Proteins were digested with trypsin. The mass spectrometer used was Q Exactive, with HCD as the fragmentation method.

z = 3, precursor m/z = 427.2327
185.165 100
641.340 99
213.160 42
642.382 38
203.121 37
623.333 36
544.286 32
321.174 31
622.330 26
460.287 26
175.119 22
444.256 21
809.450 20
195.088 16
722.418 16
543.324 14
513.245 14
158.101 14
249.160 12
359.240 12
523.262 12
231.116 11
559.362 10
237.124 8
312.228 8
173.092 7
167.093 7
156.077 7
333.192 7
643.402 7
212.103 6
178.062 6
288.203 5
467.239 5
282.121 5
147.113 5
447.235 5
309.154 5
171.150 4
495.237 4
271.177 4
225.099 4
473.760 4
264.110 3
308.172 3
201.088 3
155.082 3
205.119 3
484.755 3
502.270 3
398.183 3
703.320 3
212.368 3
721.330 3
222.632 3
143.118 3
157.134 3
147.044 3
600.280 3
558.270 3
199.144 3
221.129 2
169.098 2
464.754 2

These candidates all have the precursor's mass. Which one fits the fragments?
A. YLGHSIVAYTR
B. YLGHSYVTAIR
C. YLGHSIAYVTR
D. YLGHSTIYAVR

YLGHSYVTAIR, option B. Count the b and y ions that match: 6 for A, 11 for B, 6 for C and 6 for D.

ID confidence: very strong
Identified fragments:
  175.119 y_1
  249.160 a_2
  264.110 internal GHS-H2O
  271.177 y_2-NH3
  282.121 internal GHS
  288.203 y_2
  308.172 internal LGH
  359.240 y_3
  460.287 y_4
  464.754 y_8-H2O^2
  473.760 y_8^2
  502.270 y_9^2
  544.286 b_10-H2O^2
  558.270 b_5
  559.362 y_5
  703.320 b_6-H2O
  721.330 b_6
  722.418 y_6
  809.450 y_7